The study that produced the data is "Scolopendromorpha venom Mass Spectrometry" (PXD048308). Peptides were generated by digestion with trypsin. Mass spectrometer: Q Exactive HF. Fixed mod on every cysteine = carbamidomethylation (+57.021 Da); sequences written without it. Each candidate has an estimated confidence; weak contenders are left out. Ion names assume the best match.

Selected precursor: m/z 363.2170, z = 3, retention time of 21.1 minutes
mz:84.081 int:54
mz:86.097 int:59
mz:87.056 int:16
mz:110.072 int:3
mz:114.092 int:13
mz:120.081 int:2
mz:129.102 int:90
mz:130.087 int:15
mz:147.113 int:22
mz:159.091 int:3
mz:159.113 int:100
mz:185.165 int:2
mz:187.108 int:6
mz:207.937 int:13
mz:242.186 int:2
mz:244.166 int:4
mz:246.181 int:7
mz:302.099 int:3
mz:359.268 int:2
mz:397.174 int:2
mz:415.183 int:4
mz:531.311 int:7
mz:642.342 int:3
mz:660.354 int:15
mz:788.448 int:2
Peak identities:
ion	m/z
y1	147.113
y2	246.181
y3	359.268
y5	531.311
y6	660.354
y7	788.448
b2	187.108
y1-H2O	129.102
y1-NH3	130.087
y6-H2O	642.342
a2	159.113
int LK	242.186
int EGD	302.099
int EGDI	415.183
imm(K-NH3)	84.081
imm(L/I)	86.097
Candidates, best first:
#1 SVLKEGDIVK | 0.99
PTMs: none | Molecular formula: C48H86N12O16 | Precursor error: +0.6 ppm | Matched intensity: 87% | Backbone bonds with an ion: 7 of 9 | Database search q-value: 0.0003 | Order not fixed by the main ion series: S1-V2, G6-D7